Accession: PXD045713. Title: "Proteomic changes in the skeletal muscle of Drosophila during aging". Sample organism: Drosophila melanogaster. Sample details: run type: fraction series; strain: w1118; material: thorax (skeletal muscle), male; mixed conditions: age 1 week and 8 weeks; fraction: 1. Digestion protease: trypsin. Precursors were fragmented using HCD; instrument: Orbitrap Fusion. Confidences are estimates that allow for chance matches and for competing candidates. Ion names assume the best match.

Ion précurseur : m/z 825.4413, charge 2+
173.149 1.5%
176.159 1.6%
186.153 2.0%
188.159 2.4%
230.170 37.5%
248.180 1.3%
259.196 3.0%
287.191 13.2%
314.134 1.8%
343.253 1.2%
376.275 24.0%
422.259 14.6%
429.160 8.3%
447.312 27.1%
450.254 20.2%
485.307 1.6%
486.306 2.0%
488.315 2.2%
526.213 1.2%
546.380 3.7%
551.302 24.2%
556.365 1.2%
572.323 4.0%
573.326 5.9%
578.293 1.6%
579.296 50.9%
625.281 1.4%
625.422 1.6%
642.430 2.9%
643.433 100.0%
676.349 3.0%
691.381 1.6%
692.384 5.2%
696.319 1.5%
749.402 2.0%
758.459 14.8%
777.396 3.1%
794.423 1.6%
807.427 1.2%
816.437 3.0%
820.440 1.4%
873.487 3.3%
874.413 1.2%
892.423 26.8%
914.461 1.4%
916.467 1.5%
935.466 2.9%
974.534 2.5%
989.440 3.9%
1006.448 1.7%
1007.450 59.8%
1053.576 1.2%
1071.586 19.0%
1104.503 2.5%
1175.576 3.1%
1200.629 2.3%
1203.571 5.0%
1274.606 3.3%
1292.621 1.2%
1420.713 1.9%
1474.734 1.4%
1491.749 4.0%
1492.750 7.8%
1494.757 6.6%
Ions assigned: y4 (643.433); b7 (1007.450); b3 (579.296); intact tag (230.170); y2 (447.312); b6 (892.423); a3 (551.302); y1 (376.275); b2 (450.254); y8 (1071.586); y5 (758.459); a2 (422.259); b1 (287.191); internal PTDD (429.160); b9 (1203.571); b7-H2O (989.440); y3 (546.380); y6 (873.487); b10 (1274.606); b5 (777.396); a9 (1175.576); b4 (676.349); precursor-H2O^2+ (816.437); a1 (259.196); b8 (1104.503); y7 (974.534); y9 (1200.629); a5 (749.402); internal PTD (314.134); y4-H2O (625.422); internal PTDDPV (625.281); b6-H2O (874.413); y8-H2O (1053.576); internal PTDDP (526.213)
Top candidate: [TMT6plex]-GYEPTDDPVAK[TMT6plex] 99%
Mass error: -2.0 ppm
Matched intensity: 87%
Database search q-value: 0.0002